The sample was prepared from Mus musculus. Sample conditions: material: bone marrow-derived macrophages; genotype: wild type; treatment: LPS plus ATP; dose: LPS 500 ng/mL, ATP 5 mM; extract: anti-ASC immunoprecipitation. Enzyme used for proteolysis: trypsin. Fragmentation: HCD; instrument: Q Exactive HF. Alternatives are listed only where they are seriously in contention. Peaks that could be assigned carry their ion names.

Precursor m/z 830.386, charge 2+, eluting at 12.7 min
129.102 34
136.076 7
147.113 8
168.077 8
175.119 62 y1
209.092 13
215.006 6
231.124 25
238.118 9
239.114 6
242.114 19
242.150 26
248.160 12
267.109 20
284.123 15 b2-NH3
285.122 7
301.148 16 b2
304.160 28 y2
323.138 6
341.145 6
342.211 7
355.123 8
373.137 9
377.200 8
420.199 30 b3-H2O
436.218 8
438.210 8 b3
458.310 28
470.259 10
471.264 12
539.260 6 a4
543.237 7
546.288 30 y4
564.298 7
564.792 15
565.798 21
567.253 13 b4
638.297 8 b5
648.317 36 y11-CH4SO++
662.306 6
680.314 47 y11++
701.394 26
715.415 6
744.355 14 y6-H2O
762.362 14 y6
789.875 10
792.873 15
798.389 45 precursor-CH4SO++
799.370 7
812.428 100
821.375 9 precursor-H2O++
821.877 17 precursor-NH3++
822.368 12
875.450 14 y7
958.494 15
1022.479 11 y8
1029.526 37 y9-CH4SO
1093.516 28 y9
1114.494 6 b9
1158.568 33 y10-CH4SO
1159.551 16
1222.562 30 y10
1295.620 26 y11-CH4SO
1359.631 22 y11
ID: NK(+58.01)HEAM(+15.99)ITDLEER - 70%